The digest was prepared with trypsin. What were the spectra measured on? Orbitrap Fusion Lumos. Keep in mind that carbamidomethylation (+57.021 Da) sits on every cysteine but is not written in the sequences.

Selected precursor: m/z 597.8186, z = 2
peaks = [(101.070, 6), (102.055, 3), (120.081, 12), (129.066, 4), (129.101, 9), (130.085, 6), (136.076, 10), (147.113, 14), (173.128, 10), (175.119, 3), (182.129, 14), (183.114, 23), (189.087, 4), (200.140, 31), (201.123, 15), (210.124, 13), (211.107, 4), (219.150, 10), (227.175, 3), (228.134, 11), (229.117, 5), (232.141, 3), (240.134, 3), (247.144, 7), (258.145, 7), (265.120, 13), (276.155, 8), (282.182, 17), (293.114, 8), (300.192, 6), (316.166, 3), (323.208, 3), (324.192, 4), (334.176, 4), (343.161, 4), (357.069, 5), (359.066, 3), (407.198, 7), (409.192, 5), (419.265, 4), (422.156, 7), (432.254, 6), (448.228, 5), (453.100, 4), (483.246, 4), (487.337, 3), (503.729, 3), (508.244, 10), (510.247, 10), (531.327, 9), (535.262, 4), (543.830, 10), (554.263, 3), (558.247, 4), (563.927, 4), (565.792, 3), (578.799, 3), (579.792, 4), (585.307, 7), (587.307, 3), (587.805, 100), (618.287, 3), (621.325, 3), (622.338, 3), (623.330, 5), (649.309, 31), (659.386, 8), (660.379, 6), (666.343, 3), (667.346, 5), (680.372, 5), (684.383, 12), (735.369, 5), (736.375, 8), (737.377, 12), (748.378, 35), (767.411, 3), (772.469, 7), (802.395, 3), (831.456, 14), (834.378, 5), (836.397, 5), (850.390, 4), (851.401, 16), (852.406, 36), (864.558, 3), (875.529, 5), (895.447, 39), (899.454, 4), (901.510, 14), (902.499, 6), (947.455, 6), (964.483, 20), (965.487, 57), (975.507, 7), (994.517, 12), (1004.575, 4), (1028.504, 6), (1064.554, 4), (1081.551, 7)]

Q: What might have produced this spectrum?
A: LSVFVNNM(ox)VR, high

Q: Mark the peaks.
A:
m/z 895.447: y7
m/z 748.378: y6
m/z 649.309: y5
m/z 183.114: b2-H2O
m/z 282.182: b3-H2O
m/z 201.123: b2
m/z 120.081: imm. F
m/z 684.383: y6-CH4SO
m/z 994.517: y8
m/z 173.128: a2
m/z 1081.551: y9
m/z 300.192: b3
m/z 660.379: b6
m/z 448.228: y7²⁺
m/z 334.176: internal SVF
m/z 535.262: y4
m/z 316.166: internal SVF-H2O
m/z 175.119: y1
Likely co-fragmented peptide: YEELQVTVGR (2+, m/z 597.31): y2 232.141, b2 293.114, b3 422.156, y4 432.254, y5 531.327, y6 659.386, y7 772.469, y8 901.510